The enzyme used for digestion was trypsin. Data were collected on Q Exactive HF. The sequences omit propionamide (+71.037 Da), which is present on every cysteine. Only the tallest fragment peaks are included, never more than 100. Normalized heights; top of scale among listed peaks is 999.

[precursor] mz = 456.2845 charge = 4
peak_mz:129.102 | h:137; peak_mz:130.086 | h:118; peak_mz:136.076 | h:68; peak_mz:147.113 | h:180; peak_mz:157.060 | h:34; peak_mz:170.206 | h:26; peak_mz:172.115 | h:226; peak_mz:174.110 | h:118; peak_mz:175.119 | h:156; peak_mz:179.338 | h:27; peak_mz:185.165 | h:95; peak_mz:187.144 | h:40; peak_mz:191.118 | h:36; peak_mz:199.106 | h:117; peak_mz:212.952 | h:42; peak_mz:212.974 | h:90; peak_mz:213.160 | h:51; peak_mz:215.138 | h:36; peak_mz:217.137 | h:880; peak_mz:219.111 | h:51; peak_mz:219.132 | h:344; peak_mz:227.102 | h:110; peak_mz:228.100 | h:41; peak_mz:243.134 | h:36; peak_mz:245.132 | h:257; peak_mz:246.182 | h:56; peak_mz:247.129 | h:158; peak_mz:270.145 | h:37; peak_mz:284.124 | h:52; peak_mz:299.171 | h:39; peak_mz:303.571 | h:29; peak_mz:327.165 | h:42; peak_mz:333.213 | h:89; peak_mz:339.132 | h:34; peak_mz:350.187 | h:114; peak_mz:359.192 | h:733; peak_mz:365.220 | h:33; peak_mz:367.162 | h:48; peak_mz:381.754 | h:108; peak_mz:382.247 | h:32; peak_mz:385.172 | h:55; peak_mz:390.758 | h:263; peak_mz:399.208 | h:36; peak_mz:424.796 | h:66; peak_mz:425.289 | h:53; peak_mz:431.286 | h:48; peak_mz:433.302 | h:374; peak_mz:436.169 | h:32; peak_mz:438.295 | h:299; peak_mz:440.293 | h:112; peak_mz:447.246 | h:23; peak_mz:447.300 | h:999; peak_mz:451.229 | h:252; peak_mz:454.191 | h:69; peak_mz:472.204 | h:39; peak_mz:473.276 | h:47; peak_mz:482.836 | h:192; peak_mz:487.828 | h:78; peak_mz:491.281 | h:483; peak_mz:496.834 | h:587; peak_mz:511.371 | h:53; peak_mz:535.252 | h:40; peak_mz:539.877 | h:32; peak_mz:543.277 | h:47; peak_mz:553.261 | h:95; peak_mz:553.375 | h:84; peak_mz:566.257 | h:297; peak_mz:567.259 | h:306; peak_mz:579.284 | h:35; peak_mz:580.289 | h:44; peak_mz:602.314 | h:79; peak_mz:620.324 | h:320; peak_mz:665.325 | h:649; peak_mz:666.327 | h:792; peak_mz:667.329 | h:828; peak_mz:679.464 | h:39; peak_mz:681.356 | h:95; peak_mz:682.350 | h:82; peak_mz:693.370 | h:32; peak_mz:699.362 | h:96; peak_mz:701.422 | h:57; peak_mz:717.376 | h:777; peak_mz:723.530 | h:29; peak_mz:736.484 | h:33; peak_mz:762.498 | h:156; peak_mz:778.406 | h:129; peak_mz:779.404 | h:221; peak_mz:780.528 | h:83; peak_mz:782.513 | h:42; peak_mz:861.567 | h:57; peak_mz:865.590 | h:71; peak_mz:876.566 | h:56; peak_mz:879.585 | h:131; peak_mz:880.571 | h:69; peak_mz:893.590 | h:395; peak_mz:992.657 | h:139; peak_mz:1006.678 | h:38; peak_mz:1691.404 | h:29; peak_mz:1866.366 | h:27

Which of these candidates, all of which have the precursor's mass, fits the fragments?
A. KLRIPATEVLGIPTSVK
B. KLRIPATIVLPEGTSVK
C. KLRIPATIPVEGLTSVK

B, sequence KLRIPATIVLPEGTSVK. Number of matched b and y ions: 7 for A, 15 for B and 8 for C.

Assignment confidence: high
Marked peaks: {"y1-H2O": 129.10, "y1-NH3": 130.09, "y1": 147.11, "IV-CO internal": 185.17, "TI-CO internal": 187.14, "PE-CO internal": 199.11, "IV internal": 213.16, "TI internal": 215.14, "PE internal": 227.10, "y2": 246.18, "PAT internal": 270.15, "PEG internal": 284.12, "y3": 333.21, "y7-H2O^2+": 350.19, "y7^2+": 359.19, "b7-H2O^2+": 381.75, "b7-NH3^2+": 382.25, "PEGT internal": 385.17, "b7^2+": 390.76, "b8-H2O^2+": 438.30, "b8^2+": 447.30, "PEGTS internal": 472.20, "y5-H2O": 473.28, "b9-H2O^2+": 487.83, "y5": 491.28, "b9^2+": 496.83, "b4": 511.37, "b10^2+": 553.38, "y6-H2O": 602.31, "y6": 620.32, "b6": 679.46, "y7-H2O": 699.36, "y7": 717.38, "b7-H2O": 762.50, "b8-NH3": 876.57, "b8": 893.59, "b9": 992.66}
Further peaks fit a co-eluting peptide: MLVDFER (2+, m/z 455.23): y1 175.12, b2 245.13, y3 451.23, y4 566.26, y5 665.33, y6 778.41